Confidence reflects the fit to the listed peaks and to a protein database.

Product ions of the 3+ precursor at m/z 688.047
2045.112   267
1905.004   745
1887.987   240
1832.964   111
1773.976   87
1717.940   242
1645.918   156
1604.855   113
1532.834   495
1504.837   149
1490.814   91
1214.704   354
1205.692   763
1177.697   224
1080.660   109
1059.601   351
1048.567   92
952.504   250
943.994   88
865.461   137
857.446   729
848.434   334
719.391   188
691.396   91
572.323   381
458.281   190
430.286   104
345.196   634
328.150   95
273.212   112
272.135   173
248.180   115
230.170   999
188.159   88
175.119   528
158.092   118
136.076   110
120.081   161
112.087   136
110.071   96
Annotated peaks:
  175.119 y1
  857.446 y7
  1214.704 y8
  1490.814 y10
  1604.855 y11
  1717.940 y12
  345.196 b1
  458.281 b2
  572.323 b3
  719.391 b4
  848.434 b5
  1205.692 b6
  1532.834 b9
  1645.918 b10
  1773.976 b11
  158.092 y1-NH3
  272.135 y2-NH3
  430.286 a2
  691.396 a4
  1177.697 a6
  1504.837 a9
  328.150 internal-PTE
  112.087 Imm-R-NH3
  120.081 Imm-F
  230.170 intact tag
Plausible peptides:
#1 [TMT6plex]-DLNFEK[TMT6plex]PTEIQNR: 0.99
Calculated mass: 2061.1260 Da; Bond coverage: 10 of 12

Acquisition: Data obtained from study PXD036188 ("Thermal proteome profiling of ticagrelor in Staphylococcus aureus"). The sample was obtained from Staphylococcus aureus. Conditions of this sample: tmt mix: ticagrelor doses and temperatures (2D thermal proteome profiling). The peptides come from proteins digested with trypsin. The instrument was Q Exactive.